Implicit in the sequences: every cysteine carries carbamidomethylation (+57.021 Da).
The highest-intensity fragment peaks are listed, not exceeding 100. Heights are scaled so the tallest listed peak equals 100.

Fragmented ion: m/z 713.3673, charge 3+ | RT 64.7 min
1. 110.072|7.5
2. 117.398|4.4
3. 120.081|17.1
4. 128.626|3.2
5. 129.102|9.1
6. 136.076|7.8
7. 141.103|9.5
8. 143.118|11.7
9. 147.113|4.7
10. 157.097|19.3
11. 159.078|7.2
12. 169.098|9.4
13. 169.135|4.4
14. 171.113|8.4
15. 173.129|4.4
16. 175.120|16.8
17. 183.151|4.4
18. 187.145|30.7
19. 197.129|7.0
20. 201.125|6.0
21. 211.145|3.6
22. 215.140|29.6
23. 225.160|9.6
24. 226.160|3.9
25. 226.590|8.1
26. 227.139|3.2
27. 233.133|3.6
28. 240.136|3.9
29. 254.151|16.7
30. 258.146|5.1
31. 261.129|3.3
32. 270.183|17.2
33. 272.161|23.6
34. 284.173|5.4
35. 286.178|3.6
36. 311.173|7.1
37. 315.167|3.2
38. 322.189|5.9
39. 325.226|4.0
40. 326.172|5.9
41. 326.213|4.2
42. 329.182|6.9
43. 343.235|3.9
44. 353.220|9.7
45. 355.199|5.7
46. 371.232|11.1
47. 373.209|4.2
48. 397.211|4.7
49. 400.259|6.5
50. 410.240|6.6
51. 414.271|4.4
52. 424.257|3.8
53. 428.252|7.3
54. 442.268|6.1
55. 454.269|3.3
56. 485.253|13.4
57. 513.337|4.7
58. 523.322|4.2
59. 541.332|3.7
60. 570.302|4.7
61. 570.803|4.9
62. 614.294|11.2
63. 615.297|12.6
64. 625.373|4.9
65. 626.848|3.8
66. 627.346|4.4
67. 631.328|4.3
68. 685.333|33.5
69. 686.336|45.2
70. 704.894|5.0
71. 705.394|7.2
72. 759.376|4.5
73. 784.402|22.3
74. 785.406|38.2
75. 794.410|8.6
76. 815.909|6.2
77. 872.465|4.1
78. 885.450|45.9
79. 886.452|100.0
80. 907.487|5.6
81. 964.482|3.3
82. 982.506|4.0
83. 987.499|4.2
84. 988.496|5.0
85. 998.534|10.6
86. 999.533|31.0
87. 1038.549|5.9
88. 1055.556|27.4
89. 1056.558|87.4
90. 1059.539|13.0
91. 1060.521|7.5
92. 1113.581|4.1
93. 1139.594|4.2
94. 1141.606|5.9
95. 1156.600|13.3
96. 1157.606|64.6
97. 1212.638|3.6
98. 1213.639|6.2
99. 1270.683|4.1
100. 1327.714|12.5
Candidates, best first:
- APLDLPDSATVADLQEAFHK: 0.90
PTMs: none; Molecular formula: C95H148N24O32; Precursor error: +5.1 ppm; Cleavages seen: 9 of 19; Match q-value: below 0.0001; Precursor neutral mass: 2137.080 Da; Residues whose order the peaks leave open: A1-P2, L3-D4, L5-T10, V11-A12, E16-F18
Fragment assignments:
110.07 immonium H
120.08 immonium F
129.10 y1-H2O
141.10 a2
147.11 y1
169.10 b2
284.17 y2
397.21 b4
485.25 y4-NH3
570.30 y10-H2O++
570.80 y10-H2O++ iso1
614.29 y5-NH3
631.33 y5
759.38 y6
872.47 y7
987.50 y8
988.50 y8 iso1
1139.59 y10-H2O
1157.61 y10

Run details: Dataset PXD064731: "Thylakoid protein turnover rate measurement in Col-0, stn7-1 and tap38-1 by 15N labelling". Species of origin: Arabidopsis thaliana. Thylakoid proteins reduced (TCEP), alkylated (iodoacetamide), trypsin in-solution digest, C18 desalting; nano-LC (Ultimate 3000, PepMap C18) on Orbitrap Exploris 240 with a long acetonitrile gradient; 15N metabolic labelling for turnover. Recorded for this sample: strain: Col-0; genotype: wild type; treatment: 15N metabolic labelling. The peptides come from proteins digested with trypsin. Acquired on Orbitrap Exploris 240 with HCD.